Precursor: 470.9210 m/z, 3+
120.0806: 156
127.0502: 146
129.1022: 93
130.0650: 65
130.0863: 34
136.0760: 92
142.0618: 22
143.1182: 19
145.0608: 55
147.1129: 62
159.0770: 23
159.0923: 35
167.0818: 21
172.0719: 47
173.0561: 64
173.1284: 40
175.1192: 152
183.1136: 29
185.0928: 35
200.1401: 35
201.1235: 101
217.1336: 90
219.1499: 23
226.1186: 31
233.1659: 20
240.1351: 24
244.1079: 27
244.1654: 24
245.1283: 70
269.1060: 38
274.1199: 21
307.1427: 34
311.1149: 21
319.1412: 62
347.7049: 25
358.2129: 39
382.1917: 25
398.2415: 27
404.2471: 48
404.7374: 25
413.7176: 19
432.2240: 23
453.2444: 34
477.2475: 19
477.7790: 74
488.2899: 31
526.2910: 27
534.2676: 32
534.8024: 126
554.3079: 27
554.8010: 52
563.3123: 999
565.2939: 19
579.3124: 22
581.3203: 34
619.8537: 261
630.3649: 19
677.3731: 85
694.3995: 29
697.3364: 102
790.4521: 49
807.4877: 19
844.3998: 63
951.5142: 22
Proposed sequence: GDIGNFLLSYRR
Confidence: secure, 99%
Could also be: -
PTMs: none
Elemental formula: C63H99N19O18
Cleavages seen: 9 of 11
Precursor neutral mass: 1409.741 Da
Annotation:
mz,ion
563.3123,y(9)(2+)
619.8537,y(10)(2+)
120.0806,imm(F)
175.1192,y(1)
534.8024,y(8)(2+)
201.1235,internal-LS
136.0760,imm(Y)
677.3731,y(11)(2+)
477.7790,y(7)(2+)
173.0561,b(2)
319.1412,internal-GNF
145.0608,a(2)
554.8010,y(9)-NH3(2+)
790.4521,y(6)-NH3
404.2471,y(6)(2+)
172.0719,internal-GN
173.1284,internal-LS-CO
581.3203,y(4)
488.2899,internal-NFLL
694.3995,y(5)
183.1136,internal-LS-H2O
554.3079,y(9)-H2O(2+)
526.2910,y(8)-NH3(2+)
347.7049,y(5)(2+)
432.2240,internal-IGNF
807.4877,y(6)

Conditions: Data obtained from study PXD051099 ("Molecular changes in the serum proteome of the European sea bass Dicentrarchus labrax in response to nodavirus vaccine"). The sample derives from Dicentrarchus labrax. Sample conditions: material: blood serum. The digestion used trypsin. The spectra were recorded on Orbitrap Exploris 480.